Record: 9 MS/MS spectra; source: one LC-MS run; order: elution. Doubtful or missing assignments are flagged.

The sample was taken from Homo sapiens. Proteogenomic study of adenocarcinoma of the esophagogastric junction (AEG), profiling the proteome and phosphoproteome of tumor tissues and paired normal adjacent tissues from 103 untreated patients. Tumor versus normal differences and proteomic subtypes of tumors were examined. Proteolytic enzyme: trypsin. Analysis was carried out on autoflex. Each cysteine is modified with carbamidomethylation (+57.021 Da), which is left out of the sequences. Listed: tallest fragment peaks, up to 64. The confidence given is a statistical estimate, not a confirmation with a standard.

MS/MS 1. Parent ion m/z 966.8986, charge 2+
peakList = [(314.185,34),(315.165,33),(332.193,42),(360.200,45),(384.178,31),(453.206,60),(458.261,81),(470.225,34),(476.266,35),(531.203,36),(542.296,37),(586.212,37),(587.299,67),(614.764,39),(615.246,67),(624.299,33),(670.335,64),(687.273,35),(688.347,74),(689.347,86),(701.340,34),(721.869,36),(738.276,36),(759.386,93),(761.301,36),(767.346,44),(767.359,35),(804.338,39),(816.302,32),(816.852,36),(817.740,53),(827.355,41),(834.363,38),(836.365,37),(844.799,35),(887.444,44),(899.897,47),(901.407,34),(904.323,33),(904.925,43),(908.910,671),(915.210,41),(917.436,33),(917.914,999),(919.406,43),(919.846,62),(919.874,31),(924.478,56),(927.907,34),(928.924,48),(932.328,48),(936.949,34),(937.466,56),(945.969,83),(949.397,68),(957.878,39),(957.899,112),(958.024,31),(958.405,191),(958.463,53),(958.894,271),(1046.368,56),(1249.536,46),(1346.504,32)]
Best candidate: KETVETAQDDETSS[+79.9663]QGK
Match confidence: low
Competing matches: KETVETAQDDETS[+79.9663]SQGK [very low]; KETVETAQDDET[+79.9663]SSQGK [very low]
Too few site-determining ions to place the modification firmly.
Organism: Homo sapiens
Observed mass: 1931.783 Da
Labelled peaks under the best match:
* 315.165 = y3-NH3
* 332.193 = y3
* 458.261 = b4
* 586.212 = y5
* 587.299 = b5
* 614.764 = b11-H2O²⁺
* 670.335 = b6-H2O
* 687.273 = y6
* 688.347 = b6
* 738.276 = y13²⁺
* 759.386 = b7
* 816.302 = y7
* 887.444 = b8
* 917.914 = parent-H3PO4²⁺
* 957.899 = parent-H2O²⁺
* 958.405 = parent-NH3²⁺
* 1046.368 = y9
* 1346.504 = y12

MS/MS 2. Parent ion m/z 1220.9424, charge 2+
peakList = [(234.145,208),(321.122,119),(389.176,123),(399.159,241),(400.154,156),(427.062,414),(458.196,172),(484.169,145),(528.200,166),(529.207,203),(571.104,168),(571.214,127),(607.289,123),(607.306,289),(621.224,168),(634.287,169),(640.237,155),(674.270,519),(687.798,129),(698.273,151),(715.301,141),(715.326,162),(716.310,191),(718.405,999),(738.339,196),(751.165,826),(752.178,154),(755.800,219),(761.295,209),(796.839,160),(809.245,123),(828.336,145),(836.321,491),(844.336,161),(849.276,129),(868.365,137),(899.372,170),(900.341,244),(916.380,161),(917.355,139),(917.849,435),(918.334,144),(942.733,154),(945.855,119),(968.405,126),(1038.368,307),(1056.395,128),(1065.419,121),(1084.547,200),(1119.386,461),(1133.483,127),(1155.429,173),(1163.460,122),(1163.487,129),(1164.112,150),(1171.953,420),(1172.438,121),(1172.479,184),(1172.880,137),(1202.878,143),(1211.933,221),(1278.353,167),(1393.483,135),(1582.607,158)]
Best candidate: SQNSQESTADES[+79.9663]EDDMSSQASK
Match confidence: high
Theoretical neutral mass: 2439.8857 Da
Mass error: -6.3 ppm
Bonds covered: 8 of 21
Organism: Homo sapiens
Observed mass: 2439.870 Da
Labelled peaks:
* 234.145 = y2
* 399.159 = b4-H2O
* 458.196 = int(QNSQ)
* 528.200 = b5-NH3
* 607.306 = y6
* 674.270 = b6
* 738.339 = y7
* 761.295 = b7
* 844.336 = b8-H2O
* 916.380 = b9-NH3
* 968.405 = y9
* 1056.395 = y19²⁺
* 1171.953 = parent-H3PO4²⁺
* 1211.933 = parent-H2O²⁺
* 1393.483 = y12
* 1582.607 = y15-H3PO4

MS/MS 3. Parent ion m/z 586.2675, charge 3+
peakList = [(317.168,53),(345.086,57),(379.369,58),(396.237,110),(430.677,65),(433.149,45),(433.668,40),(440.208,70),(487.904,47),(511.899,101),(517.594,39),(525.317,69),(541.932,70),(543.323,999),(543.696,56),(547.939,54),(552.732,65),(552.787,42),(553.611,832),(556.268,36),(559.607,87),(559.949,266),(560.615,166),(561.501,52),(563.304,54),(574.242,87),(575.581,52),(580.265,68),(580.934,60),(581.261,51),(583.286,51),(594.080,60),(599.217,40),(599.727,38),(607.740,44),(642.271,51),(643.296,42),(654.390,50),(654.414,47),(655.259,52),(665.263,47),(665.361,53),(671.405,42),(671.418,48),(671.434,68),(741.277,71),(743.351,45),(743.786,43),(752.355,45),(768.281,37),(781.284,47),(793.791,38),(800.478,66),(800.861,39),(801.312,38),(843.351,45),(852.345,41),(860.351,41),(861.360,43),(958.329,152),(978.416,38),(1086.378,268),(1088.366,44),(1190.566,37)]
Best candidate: RGS[+79.9663]LCSGCQKPITGR
Match confidence: high
Competing matches: RGSLCS[+79.9663]GCQKPITGR [very low]
Too few site-determining ions to place the modification firmly.
Theoretical neutral mass: 1755.7910 Da
Mass error: -5.9 ppm
Bonds covered: 5 of 14
Organism: Homo sapiens
Observed mass: 1755.781 Da
Labelled peaks under the best match:
* 396.237 = b4-H3PO4
* 430.677 = b8-H3PO4²⁺
* 433.149 = int(SGCQ)
* 525.317 = y5-H2O
* 543.323 = y5
* 543.696 = b9²⁺
* 553.611 = parent-H3PO4³⁺
* 556.268 = b5-H3PO4
* 580.265 = parent-H2O³⁺
* 607.740 = b10²⁺
* 643.296 = b6-H3PO4
* 654.390 = y6-NH3
* 671.418 = y6
* 741.277 = b6
* 781.284 = b7-NH3
* 800.861 = y14²⁺
* 860.351 = b8-H3PO4
* 861.360 = b8-H3PO4 isotope
* 958.329 = b8
* 1086.378 = b9

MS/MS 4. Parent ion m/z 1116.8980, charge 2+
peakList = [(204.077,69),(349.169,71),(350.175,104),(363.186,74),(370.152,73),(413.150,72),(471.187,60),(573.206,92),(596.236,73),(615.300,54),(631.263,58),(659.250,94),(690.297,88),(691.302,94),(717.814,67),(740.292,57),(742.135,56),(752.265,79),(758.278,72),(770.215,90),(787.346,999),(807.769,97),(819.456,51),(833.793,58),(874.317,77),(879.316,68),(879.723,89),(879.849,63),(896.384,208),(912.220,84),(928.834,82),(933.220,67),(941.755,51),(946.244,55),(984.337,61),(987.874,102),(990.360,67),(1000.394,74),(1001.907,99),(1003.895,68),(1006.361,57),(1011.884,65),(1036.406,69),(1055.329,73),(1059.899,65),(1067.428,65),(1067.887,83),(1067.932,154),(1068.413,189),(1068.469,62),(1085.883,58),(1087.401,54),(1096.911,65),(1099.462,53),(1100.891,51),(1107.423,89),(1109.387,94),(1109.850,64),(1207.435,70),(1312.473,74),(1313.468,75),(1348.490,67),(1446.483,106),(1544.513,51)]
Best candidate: GSSEQAES[+79.9663]DNM[+15.9949]DVPPEDDSK
Match confidence: low
Competing matches: GSS[+79.9663]EQAESDNM[+15.9949]DVPPEDDSK [very low]
Too few site-determining ions to place the modification firmly.
Observed mass: 2231.781 Da
Labelled peaks under the best match:
* 349.169 = y3
* 471.187 = b5-H2O
* 690.297 = y6
* 787.346 = y7
* 1067.932 = parent-H3PO4²⁺
* 1348.490 = b13-H3PO4
* 1446.483 = b13

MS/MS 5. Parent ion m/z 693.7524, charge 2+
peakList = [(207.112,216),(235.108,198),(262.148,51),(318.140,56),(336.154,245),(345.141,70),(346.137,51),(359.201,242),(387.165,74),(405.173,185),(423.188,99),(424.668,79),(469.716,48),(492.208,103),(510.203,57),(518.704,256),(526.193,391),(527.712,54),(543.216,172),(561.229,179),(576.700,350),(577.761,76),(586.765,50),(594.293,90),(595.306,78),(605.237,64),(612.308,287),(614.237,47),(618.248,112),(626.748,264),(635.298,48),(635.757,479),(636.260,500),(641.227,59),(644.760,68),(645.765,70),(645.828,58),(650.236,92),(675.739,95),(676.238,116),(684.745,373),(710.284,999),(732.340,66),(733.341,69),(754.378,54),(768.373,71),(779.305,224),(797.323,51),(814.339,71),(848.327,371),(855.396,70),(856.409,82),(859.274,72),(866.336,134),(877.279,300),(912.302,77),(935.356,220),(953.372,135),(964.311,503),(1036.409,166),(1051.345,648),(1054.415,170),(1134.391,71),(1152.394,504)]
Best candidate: SFTSSS[+79.9663]PSS[+79.9663]PSR
Match confidence: high
Competing matches: SFTSSS[+79.9663]PS[+79.9663]SPSR [very low]
Too few site-determining ions to place the modification firmly.
Theoretical neutral mass: 1385.4902 Da
Mass error: +0.1 ppm
Bonds covered: 9 of 11
Organism: Homo sapiens
Observed mass: 1385.490 Da
Labelled peaks under the best match:
* 207.112 = a2
* 235.108 = b2
* 262.148 = y2
* 318.140 = b3-H2O
* 336.154 = b3
* 359.201 = y3
* 405.173 = b4-H2O
* 423.188 = b4
* 492.208 = b5-H2O
* 526.193 = y4
* 527.712 = y10-H3PO4²⁺
* 576.700 = y10²⁺
* 612.308 = y6-H3PO4
* 641.227 = y11-H2O²⁺
* 644.760 = parent-H3PO4²⁺
* 650.236 = y11²⁺
* 684.745 = parent-H2O²⁺
* 710.284 = y6
* 779.305 = y7-H3PO4
* 859.274 = y7-H2O
* 866.336 = y8-H3PO4
* 877.279 = y7
* 953.372 = y9-H3PO4
* 964.311 = y8
* 1051.345 = y9
* 1054.415 = y10-H3PO4
* 1134.391 = y10-H2O
* 1152.394 = y10

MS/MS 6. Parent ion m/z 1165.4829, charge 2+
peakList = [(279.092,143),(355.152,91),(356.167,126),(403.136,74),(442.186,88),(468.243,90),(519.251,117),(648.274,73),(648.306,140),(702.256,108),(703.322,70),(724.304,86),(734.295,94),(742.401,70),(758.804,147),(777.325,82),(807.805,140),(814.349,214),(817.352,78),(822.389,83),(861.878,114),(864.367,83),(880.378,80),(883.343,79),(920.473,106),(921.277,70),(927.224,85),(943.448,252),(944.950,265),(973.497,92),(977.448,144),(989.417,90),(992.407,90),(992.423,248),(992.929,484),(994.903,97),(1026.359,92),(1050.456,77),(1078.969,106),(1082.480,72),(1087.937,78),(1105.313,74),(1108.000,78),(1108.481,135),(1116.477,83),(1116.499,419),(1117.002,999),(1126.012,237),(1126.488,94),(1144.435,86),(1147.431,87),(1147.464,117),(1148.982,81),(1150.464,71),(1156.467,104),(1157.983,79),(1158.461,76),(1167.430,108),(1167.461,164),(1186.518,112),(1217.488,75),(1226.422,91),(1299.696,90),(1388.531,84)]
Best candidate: SSGDPEQIKEDS[+79.9663]LSEESADAR
Match confidence: high
Theoretical neutral mass: 2328.9595 Da
Mass error: -3.5 ppm
Bonds covered: 9 of 20
Organism: Homo sapiens
Observed mass: 2328.951 Da
Labelled peaks:
* 468.243 = int(PEQI)
* 519.251 = y5
* 648.306 = y6
* 758.804 = y13²⁺
* 777.325 = y7
* 814.349 = b8
* 864.367 = y8
* 943.448 = y17-H3PO4²⁺
* 977.448 = y9
* 992.423 = y17²⁺
* 992.929 = y17²⁺ isotope
* 1116.499 = parent-H3PO4²⁺
* 1117.002 = parent-H3PO4²⁺ isotope
* 1144.435 = y10
* 1156.467 = parent-H2O²⁺
* 1186.518 = b11
* 1388.531 = y12

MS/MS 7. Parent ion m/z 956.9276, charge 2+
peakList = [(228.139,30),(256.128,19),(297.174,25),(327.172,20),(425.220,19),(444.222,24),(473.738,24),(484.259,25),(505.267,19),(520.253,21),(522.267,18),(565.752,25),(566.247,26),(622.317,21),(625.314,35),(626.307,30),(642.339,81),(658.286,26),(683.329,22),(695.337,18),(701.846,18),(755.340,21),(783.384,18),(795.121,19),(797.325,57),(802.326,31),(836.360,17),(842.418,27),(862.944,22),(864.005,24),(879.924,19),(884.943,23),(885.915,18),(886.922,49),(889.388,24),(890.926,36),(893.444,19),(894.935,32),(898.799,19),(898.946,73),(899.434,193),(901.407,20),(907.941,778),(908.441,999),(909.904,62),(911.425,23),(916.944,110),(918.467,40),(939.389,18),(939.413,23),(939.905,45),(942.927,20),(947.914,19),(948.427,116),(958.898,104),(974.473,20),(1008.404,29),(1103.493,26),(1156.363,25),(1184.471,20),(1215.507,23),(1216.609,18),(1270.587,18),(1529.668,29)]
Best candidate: RAS[+79.9663]QSSLESSTGPPCIR
Match confidence: very low
Competing matches: RASQSS[+79.9663]LESSTGPPCIR [very low]; RASQS[+79.9663]SLESSTGPPCIR [very low]
Too few site-determining ions to place the modification firmly.
Organism: Homo sapiens
Observed mass: 1911.841 Da
Labelled peaks under the best match:
* 256.128 = int(TGP)
* 425.220 = b4-H3PO4
* 444.222 = y8²⁺
* 625.314 = y5-NH3
* 642.339 = y5
* 783.384 = y7-NH3
* 907.941 = parent-H3PO4²⁺
* 908.441 = parent-H3PO4²⁺ isotope
* 939.389 = b8
* 947.914 = parent-H2O²⁺
* 948.427 = parent-NH3²⁺
* 974.473 = y9
* 1008.404 = b9-H2O
* 1216.609 = y11
* 1270.587 = b13-H3PO4

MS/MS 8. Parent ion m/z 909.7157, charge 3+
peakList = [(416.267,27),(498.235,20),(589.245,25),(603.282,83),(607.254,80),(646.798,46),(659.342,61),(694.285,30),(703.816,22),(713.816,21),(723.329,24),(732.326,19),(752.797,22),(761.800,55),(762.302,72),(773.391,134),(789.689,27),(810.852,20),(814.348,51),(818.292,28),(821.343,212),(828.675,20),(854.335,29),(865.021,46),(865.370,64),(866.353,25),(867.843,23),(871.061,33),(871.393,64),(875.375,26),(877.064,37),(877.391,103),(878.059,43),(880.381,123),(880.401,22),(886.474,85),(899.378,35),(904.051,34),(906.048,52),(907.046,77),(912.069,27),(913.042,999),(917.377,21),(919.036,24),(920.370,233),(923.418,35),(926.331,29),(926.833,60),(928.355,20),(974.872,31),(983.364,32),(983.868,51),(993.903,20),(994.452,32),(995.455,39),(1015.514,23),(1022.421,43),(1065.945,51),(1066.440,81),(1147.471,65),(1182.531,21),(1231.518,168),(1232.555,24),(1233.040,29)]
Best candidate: S[+79.9663]VCGHLENTSVGNSPNPSSAENSFR
Match confidence: very low
Competing matches: SVCGHLENTS[+79.9663]VGNSPNPSSAENSFR [very low]; SVCGHLENTSVGNS[+79.9663]PNPSSAENSFR [very low]; SVCGHLENT[+79.9663]SVGNSPNPSSAENSFR [very low]
Too few site-determining ions to place the modification firmly.
Organism: Homo sapiens
Observed mass: 2726.125 Da
Labelled peaks under the best match:
* 603.282 = y11²⁺
* 646.798 = y12²⁺
* 703.816 = y13²⁺
* 723.329 = y6
* 732.326 = y14²⁺
* 752.797 = b14-H2O²⁺
* 761.800 = b14²⁺
* 762.302 = b14²⁺ isotope
* 877.064 = parent-H3PO4³⁺
* 877.391 = parent-H3PO4³⁺ isotope
* 880.381 = y8-NH3
* 904.051 = parent-NH3³⁺
* 993.903 = b19-H2O²⁺
* 994.452 = y9
* 995.455 = y9 isotope

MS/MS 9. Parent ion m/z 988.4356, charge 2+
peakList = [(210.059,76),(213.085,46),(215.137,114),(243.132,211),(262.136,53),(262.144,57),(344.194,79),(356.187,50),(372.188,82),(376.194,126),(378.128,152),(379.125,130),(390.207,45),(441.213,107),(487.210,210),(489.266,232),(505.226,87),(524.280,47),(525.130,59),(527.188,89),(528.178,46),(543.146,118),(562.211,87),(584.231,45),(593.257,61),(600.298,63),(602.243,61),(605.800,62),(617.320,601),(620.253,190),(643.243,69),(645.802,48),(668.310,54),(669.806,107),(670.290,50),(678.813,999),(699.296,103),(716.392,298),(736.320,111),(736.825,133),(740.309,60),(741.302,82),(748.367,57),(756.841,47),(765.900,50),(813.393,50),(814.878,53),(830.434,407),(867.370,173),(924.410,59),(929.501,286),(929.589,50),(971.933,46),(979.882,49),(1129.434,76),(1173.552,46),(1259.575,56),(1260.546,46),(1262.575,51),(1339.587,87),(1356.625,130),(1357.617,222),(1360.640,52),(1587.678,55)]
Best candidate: ELFDDPSY[+79.9663]VNVQNLDK
Match confidence: moderate
Competing matches: ELFDDPS[+79.9663]YVNVQNLDK [very low]
Too few site-determining ions to place the modification firmly.
Organism: Homo sapiens
Observed mass: 1974.857 Da
Labelled peaks under the best match:
* 213.085 = int(DP)
* 215.137 = a2
* 243.132 = b2
* 262.136 = y2
* 372.188 = b3-H2O
* 378.128 = int(FDD)
* 390.207 = b3
* 487.210 = b4-H2O
* 489.266 = y4
* 505.226 = b4
* 527.188 = int(PSY[+79.9663]V)
* 543.146 = int(DPSY[+79.9663])
* 600.298 = y5-NH3
* 602.243 = b5-H2O
* 617.320 = y5
* 620.253 = b5
* 669.806 = y11-H2O²⁺
* 670.290 = y11-NH3²⁺
* 678.813 = y11²⁺
* 699.296 = b6-H2O
* 716.392 = y6
* 736.320 = y12²⁺
* 736.825 = y12²⁺ isotope
* 830.434 = y7
* 867.370 = y14²⁺
* 929.501 = y8
* 1259.575 = y10
* 1339.587 = y11-NH3
* 1356.625 = y11